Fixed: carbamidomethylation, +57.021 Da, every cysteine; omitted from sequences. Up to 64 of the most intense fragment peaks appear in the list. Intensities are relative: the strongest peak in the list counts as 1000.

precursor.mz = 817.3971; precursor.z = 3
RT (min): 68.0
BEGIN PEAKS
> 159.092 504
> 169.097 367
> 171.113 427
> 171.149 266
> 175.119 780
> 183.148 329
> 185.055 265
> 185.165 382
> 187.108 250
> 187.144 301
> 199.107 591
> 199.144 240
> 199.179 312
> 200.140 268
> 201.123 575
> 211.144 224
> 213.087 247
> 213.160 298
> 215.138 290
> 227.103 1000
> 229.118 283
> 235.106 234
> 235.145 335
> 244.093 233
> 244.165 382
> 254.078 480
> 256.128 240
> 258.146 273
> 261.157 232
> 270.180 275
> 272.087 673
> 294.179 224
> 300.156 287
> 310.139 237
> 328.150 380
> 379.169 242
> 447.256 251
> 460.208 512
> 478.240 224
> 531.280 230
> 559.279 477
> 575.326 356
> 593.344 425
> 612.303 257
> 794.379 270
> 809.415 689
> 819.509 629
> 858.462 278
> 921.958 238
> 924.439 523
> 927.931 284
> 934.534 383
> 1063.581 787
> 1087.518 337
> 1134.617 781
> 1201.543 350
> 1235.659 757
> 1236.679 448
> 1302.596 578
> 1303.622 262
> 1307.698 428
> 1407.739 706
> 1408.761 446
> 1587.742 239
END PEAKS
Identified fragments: 185.055 b2-H2O, 200.140 y2-H2O, 201.123 y2-NH3, 258.146 internal-SVA, 270.180 internal-VAV, 272.087 b3-H2O, 447.256 y4, 460.208 b5, 531.280 a6, 559.279 b6, 575.326 y5, 809.415 y7, 924.439 y8, 1087.518 y9, 1201.543 y10, 1302.596 y11
Candidate: DSSVAVVVYDITNYN[Deamidated]SFQQTAK (prob. 0.90)
Modified residues: deamidation on N15
Elemental formula: C108H164N26O39
Precursor error: +1.9 ppm
Matched intensity: 26%
Bond coverage: 9 of 21

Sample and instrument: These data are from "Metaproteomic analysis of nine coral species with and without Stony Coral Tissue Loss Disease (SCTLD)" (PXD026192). Coral skeleton with tissue was lysed in 5% SDS by brushing and tip sonication, then reduced (DTT), alkylated (CAA) and trypsin-digested on micro S-traps; label-free bottom-up LC-MS/MS on an Orbitrap Fusion Lumos. The sample: organism: Meandrina meandrites; material: coral nubbin (tissue with skeleton). The sample was digested using trypsin. MS instrument: Orbitrap Fusion Lumos.